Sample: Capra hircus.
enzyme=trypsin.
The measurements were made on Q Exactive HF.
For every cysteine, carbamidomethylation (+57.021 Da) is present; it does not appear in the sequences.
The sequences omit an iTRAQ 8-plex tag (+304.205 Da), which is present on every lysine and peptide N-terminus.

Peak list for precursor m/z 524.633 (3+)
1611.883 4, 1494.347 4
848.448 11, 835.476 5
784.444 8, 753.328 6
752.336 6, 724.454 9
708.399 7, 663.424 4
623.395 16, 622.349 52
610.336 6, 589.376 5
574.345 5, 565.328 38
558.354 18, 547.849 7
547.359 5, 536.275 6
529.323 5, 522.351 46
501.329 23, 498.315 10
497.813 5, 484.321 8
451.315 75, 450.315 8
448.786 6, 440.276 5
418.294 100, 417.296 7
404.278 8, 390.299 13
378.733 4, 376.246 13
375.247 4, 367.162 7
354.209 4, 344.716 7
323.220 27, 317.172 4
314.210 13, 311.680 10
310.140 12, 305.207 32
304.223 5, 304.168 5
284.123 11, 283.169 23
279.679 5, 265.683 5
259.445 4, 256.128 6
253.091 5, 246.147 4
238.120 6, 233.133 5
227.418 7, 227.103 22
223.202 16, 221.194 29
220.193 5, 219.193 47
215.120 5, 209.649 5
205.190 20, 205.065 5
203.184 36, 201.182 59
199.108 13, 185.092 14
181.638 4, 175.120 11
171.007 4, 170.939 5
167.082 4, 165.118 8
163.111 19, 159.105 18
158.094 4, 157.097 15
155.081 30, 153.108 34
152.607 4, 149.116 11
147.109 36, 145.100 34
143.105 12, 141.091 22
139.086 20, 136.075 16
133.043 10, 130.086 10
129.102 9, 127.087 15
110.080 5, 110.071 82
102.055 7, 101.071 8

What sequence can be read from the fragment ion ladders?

The neutral mass of the precursor (m/z 524.633, 3+) is 1570.877 Da.

y-ion series, C-terminus onward, starting at 19.018 (water plus a proton):
y1 451.315: +432.297 = K(+304.21)
y2 522.351: +71.036 = A
y3 623.395: +101.044 = T
Remaining mass between the last y ion and MH+: 948.49 = a gap of unknown composition

The b ladder begins at 1.007 (a proton) and is read from the N-terminus:
b1 418.294: +417.287 = L/I with the terminal +304.21
b2 565.328: +147.034 = M(+15.99)
b3 622.349: +57.021 = G
b5 848.448: +226.099 = a gap, perhaps E + P

Across the two ladders, b 848.448 to the complement of y 623.395: 101.05 = T

Sequence with mass gaps: LM[+15.9949]G<226.099>TTAK. I and L are not distinguished.

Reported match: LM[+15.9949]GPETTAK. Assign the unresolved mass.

226.099 Da is PE, whose residues add up to 226.095.
The whole peptide comes to 1570.885 Da, against 1570.877 measured.

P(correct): 0.99
Interpreted peaks: imm. E (102.055), int(GPE) (284.123), a1 (390.299), b1 (418.294), y1 (451.315), b2-CH4SO (501.329), y2 (522.351), b3-CH4SO (558.354), b2 (565.328), b3 (622.349), y3 (623.395), b5-CH4SO (784.444), y5-H2O (835.476), b5 (848.448)